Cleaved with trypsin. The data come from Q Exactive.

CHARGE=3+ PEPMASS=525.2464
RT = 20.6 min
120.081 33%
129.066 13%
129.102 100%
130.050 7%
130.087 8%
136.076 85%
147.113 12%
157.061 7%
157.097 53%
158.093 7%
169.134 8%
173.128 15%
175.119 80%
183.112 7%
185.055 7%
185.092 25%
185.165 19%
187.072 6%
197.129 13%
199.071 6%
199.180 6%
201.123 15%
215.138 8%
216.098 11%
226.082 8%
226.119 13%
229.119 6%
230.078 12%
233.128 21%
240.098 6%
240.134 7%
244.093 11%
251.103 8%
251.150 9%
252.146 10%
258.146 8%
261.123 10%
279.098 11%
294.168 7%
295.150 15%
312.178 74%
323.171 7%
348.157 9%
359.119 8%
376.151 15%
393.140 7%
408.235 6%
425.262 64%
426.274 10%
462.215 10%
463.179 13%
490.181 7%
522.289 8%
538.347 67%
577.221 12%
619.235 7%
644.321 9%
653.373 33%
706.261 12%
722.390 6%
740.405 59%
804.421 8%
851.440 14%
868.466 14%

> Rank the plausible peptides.
SPYDNEQSDLIHR
Probability: 0.99

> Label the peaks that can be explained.
175.119 [y1]; 312.178 [y2]; 425.262 [y3]; 538.347 [y4]; 653.373 [y5]; 740.405 [y6]; 868.466 [y7]; 185.092 [b2]; 348.157 [b3]; 463.179 [b4]; 577.221 [b5]; 706.261 [b6]; 158.093 [y1-17]; 294.168 [y2-18]; 295.150 [y2-17]; 408.235 [y3-17]; 722.390 [y6-18]; 851.440 [y7-17]; 157.097 [a2]; 201.123 [int. DL-28]; 216.098 [int. QS]; 226.082 [int. NE-18]; 229.119 [int. DL]; 230.078 [int. DN]; 233.128 [int. PY-28]; 244.093 [int. NE]; 251.103 [int. YD-28]; 251.150 [int. IH]; 261.123 [int. PY]; 279.098 [int. YD]; 359.119 [int. DNE]; 376.151 [int. PYD]; 393.140 [int. YDN]; 619.235 [int. PYDNE]; 136.076 [Imm-Y]

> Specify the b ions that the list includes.
b2, b3, b4, b5 and b6.

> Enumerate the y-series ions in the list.
y1, y2, y3, y4, y5, y6 and y7.

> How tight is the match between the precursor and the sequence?
The computed m/z is 525.2462; the error is therefore +0.3 ppm.

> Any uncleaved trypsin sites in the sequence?
None present.